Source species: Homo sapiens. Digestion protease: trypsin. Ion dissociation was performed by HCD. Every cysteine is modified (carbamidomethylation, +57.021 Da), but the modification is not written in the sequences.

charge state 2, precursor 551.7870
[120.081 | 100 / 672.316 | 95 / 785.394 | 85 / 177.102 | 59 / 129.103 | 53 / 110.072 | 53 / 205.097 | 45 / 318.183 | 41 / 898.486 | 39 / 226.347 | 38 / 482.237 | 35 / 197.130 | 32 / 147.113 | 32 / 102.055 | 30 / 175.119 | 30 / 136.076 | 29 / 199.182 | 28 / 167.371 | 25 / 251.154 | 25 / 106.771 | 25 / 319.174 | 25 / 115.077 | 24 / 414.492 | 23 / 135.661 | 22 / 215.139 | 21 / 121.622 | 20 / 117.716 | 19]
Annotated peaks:
120.081 → imm F
136.076 → imm Y
175.119 → y_1
177.102 → a_2
205.097 → b_2
318.183 → b_3
319.174 → y_3
482.237 → y_4
672.316 → y_5
785.394 → y_6
898.486 → y_7
ID: GFLLW(kyn)YSGR
Estimated confidence: strong
Alternative assignments: nothing close
Theoretical neutral mass: 1101.5607 Da | Precursor error: -1.2 ppm | Protein: Procollagen C-endopeptidase enhancer 1 (PCOLCE, Q15113) | Taxon: Homo sapiens | Measured neutral mass: 1101.559 Da | Residues whose order the peaks leave open: G1-F2, S7-G8